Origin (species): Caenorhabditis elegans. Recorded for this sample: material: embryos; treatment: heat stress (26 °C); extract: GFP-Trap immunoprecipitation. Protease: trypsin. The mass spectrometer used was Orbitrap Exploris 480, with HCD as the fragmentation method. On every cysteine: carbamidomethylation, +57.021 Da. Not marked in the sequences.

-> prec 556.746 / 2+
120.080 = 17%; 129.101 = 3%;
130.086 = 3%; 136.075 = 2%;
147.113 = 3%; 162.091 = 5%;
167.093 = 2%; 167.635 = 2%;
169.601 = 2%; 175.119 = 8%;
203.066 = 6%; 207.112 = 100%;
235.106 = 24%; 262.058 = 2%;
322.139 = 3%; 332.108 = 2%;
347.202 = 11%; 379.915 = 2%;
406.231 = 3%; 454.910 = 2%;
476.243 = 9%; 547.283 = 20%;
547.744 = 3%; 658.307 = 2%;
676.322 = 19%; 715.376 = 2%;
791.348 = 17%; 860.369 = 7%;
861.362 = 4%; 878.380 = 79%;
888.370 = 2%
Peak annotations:
mz,ion
175.119,y1
347.202,y3
476.243,y4
547.283,y5
676.322,y6
791.348,y7
878.380,y8
235.106,b2
322.139,b3
658.307,y6-H2O
860.369,y8-H2O
861.362,y8-NH3
207.112,a2
547.744,parent-H2O++
203.066,SD internal
332.108,SDE internal
120.080,imm. F
Interpretation: SFSDEAEATR
Certainty: 0.99
Formula: C45H69N13O20
Matched intensity: 91%
Cleavages seen: 7 of 9
Protein match: Kinesin-like protein (bmk-1, G5ECF4)
Location: 796-805
Taxon: Caenorhabditis elegans
Residues the ladder does not order: S1-F2, A8-T9